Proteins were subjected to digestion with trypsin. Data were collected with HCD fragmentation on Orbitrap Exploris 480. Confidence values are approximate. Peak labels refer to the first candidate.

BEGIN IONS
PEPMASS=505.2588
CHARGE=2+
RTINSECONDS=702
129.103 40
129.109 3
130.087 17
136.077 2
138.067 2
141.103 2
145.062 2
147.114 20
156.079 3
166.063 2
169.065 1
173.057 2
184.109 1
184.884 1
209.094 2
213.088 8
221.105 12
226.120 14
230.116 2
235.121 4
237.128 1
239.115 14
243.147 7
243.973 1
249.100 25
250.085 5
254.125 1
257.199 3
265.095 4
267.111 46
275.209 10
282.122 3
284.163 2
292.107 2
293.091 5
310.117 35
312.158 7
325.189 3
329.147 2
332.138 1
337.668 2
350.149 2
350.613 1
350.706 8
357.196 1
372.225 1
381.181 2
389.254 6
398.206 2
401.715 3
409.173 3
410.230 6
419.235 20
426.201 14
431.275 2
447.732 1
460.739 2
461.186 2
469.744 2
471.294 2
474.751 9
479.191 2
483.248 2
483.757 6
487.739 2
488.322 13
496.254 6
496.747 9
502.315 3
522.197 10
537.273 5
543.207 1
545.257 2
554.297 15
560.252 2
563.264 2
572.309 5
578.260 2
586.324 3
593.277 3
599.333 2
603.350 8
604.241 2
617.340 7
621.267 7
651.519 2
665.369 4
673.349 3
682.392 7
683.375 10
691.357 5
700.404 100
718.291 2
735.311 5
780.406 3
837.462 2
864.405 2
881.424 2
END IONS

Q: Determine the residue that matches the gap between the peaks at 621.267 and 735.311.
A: It works out to 114.044, which fits asparagine (N) (residue mass 114.043).

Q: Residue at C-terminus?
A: It is lysine (K).

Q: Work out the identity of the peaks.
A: 147.114 = y1 +K | 275.209 = y2 +K | 389.254 = y3 +N | 488.322 = y4 +V | 603.350 = y5 +D | 700.404 = y6 +P | 350.706 = y6 2+ | 837.462 = y7 +H | 419.235 = y7 2+ | 173.057 = b1 +(carb)-E | 310.117 = b2 +H | 522.197 = b4 +PD | 621.267 = b5 +V | 735.311 = b6 +N | 129.103 = y1-H2O | 130.087 = y1-NH3 | 257.199 = y2-H2O | 372.225 = y3-NH3 | 471.294 = y4-NH3 | 586.324 = y5-NH3 | 682.392 = y6-H2O | 683.375 = y6-NH3 | 410.230 = y7-H2O 2+ | 292.107 = b2-H2O | 718.291 = b6-NH3 | 145.062 = a1 | 282.122 = a2 | 496.254 = precursor-H2O 2+ | 496.747 = precursor-NH3 2+ | 213.088 = internal PD | 235.121 = internal HP | 243.147 = internal NK | 312.158 = internal PDV | 329.147 = internal DVN | 350.149 = internal HPD | 426.201 = internal PDVN | 554.297 = internal PDVNK

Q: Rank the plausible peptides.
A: (carb)-EHPDVNKK
Confidence: good

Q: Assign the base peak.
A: Peak m/z 700.404 -> y6: the last 6 residues (PDVNKK), charge 1+.